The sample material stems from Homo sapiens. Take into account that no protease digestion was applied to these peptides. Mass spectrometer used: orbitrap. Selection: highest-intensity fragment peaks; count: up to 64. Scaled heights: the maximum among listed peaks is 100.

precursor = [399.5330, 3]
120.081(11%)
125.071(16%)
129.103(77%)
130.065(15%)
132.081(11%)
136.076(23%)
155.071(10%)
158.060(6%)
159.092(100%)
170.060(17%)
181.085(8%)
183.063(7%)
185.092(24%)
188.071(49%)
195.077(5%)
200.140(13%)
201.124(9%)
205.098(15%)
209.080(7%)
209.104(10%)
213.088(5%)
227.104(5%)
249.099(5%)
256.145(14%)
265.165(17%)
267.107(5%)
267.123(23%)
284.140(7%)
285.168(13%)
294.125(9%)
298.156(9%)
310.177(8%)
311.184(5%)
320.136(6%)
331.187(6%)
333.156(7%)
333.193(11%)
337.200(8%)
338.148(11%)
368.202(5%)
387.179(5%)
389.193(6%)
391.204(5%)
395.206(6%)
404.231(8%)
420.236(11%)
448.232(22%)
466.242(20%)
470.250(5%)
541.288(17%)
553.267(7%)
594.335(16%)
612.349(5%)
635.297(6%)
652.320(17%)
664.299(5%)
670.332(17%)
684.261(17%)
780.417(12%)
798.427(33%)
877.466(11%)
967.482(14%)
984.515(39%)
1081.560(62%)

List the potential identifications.
1. DPWKEHAKW | 99%

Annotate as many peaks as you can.
159.092 W immonium
1081.560 y8
984.515 y7
798.427 y6
185.092 a2
466.242 internal-KEHA
652.320 y5-H2O
670.332 y5
541.288 y4
205.098 y1
967.482 y7-NH3
780.417 y6-H2O
333.193 y2
338.148 internal-EHA
337.200 internal-HAK
404.231 y3
395.206 internal-KEH
320.136 internal-EHA-H2O
195.077 b2-H2O
213.088 b2
391.204 y6-NH3++